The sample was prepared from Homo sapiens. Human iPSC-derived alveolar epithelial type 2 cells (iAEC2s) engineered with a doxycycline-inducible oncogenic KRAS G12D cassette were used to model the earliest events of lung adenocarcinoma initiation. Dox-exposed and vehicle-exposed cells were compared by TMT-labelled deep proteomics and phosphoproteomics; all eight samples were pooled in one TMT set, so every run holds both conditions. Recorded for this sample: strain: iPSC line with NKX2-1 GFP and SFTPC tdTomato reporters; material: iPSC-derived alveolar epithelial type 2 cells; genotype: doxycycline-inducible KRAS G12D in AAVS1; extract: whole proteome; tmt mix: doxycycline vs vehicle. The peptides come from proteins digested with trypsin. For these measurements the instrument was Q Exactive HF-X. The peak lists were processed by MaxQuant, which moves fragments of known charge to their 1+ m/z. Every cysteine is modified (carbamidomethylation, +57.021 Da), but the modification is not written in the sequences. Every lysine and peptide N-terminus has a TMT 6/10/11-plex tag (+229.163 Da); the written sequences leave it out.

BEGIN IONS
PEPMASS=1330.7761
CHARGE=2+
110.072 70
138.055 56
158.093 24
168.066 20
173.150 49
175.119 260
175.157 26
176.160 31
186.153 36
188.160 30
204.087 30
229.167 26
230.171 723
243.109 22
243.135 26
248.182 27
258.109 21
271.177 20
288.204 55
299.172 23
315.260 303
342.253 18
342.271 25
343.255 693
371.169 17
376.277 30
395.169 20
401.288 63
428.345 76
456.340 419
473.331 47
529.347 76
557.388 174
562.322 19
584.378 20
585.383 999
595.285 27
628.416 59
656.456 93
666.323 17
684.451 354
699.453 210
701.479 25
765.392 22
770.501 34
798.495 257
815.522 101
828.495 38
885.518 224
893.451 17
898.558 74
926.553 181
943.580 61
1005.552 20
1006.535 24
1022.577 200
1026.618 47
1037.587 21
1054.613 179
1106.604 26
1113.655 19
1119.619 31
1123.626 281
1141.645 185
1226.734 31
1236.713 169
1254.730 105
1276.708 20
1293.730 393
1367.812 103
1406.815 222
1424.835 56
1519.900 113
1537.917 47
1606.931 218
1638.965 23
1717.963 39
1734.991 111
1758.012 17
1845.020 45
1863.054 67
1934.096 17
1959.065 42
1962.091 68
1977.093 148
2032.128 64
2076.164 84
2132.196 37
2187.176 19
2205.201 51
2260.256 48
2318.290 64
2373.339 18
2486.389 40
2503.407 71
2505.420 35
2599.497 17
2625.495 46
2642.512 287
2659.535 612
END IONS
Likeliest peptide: LLEVNQQSLLGLTHGEAVQLLR [fairly confident]
Monoisotopic mass: 2659.5224 Da; Explained intensity: 81%; Source protein: Protein scribble homolog (SCRIB, Q14160)
Interpreted peaks: b3 at 585.383, intact tag at 230.171, b1 at 343.255, b2 at 456.340, y12 at 1293.730, b4 at 684.451, a1 at 315.260, y10 at 1123.626, y1 at 175.119, b5 at 798.495, y8 at 885.518, y13 at 1406.815, y15 at 1606.931, y6 at 699.453, y9 at 1022.577, b8 at 1141.645, b6 at 926.553, b7 at 1054.613, a3 at 557.388, y11 at 1236.713, y18 at 1977.093, y14 at 1519.900, y16 at 1734.991, b9 at 1254.730, b10 at 1367.812, a4 at 656.456, y19 at 2076.164, y4 at 529.347, a2 at 428.345, a6 at 898.558, H immonium at 110.072, b16 at 1962.091, y17 at 1863.054, y21 at 2318.290, y3 at 401.288, y5 at 628.416, b11 at 1424.835, y2 at 288.204, y20 at 2205.201, b19 at 2260.256, a7 at 1026.618, b12 at 1537.917, y16-NH3 at 1717.963, y7 at 828.495, b18 at 2132.196, a5 at 770.501, a9 at 1226.734, y10-NH3 at 1106.604, int. LE at 243.135, y1-NH3 at 158.093, b13 at 1638.965, int. AVQ at 299.172, int. NQ at 243.109, b7-NH3 at 1037.587, int. GEA at 258.109, y2-NH3 at 271.177, int. HGEA at 395.169, y12-NH3 at 1276.708, y9-NH3 at 1005.552, y20-H2O at 2187.176, a8 at 1113.655, b20 at 2373.339, int. NQQ at 371.169, b14-H2O at 1758.012, a16 at 1934.096